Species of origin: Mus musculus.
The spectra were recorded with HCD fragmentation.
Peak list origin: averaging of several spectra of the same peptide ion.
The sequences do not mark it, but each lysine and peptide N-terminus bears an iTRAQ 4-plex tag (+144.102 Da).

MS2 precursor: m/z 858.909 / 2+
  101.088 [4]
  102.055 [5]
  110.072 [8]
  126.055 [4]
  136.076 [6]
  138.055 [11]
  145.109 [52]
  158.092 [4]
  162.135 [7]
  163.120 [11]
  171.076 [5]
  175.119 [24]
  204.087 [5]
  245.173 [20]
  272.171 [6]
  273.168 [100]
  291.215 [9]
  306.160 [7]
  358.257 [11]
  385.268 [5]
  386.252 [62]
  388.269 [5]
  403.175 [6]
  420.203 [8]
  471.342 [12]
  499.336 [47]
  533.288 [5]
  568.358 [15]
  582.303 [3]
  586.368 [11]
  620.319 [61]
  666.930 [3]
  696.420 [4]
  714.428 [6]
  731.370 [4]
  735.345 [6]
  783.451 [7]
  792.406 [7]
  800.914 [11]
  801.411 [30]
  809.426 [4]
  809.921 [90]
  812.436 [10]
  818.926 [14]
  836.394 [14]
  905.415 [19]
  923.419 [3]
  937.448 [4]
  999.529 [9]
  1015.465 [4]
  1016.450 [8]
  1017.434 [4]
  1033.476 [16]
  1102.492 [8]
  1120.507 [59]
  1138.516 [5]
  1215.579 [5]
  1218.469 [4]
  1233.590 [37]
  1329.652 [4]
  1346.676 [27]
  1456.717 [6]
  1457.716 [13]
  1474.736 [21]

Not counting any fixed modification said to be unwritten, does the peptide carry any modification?
Yes. Modification(s): phosphorylation on S6.

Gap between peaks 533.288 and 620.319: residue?
The gap equals 87.031 and corresponds to serine (S), which has a residue mass of 87.032.

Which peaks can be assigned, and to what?
175.119 → y1 +R
306.160 → y2 +M
420.203 → y3 +N
533.288 → y4 +L
620.319 → y5 +S
735.345 → y6 +D
836.394 → y7 +T
273.168 → b1 +Q
386.252 → b2 +I
499.336 → b3 +L
586.368 → b4 +S
714.428 → b5 +Q
158.092 → y1-NH3
403.175 → y3-NH3
905.415 → y8-H3PO4
1033.476 → y9-H3PO4
1120.507 → y10-H3PO4
1233.590 → y11-H3PO4
1346.676 → y12-H3PO4
568.358 → b4-H2O
696.420 → b5-H2O
783.451 → b6-H3PO4
999.529 → b8-H3PO4
245.173 → a1
358.257 → a2
471.342 → a3
809.921 → p-H3PO4(2+)
145.109 → whole tag

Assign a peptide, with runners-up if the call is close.
- QILSQS[Phospho]TDSLNMR - 98%

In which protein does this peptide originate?
Rho guanine nucleotide exchange factor 2 (Arhgef2, Q60875), residues 169 to 181.

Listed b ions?
b1, b2, b3, b4 and b5.

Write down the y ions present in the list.
y1, y2, y3, y4, y5, y6 and y7.